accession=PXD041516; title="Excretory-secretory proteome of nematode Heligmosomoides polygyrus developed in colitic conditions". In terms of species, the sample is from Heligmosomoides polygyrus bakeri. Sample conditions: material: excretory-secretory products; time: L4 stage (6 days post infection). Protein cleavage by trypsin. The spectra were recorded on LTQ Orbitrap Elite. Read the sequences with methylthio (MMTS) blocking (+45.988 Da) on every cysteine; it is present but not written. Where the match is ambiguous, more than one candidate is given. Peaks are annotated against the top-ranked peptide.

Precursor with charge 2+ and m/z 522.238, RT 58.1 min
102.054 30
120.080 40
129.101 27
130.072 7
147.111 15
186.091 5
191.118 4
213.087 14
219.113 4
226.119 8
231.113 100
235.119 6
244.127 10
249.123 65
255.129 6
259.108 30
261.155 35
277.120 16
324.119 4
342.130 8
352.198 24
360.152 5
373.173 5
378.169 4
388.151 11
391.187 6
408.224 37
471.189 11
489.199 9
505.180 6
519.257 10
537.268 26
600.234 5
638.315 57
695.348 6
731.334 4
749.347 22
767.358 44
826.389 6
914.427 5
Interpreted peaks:
147.11 → y1 +K
261.16 → y2 +N
408.22 → y3 +F
537.27 → y4 +E
638.32 → y5 +T
767.36 → y6 +E
914.43 → y7 +F
277.12 → b2 +EF
129.10 → y1-H2O
244.13 → y2-NH3
519.26 → y4-H2O
749.35 → y6-H2O
259.11 → b2-H2O
388.15 → b3-H2O
489.20 → b4-H2O
102.05 → a1
249.12 → a2
378.17 → a3
120.08 → imm(F)
Proposed peptides:
  EFETEFNK	99%
Chemical formula: C47H66N10O17
Calculated mass: 1042.4607 Da
Cleavages seen: 7 of 7
Protein's organism: Heligmosomoides polygyrus
Precursor neutral mass: 1042.461 Da
Stretches of unproven order: none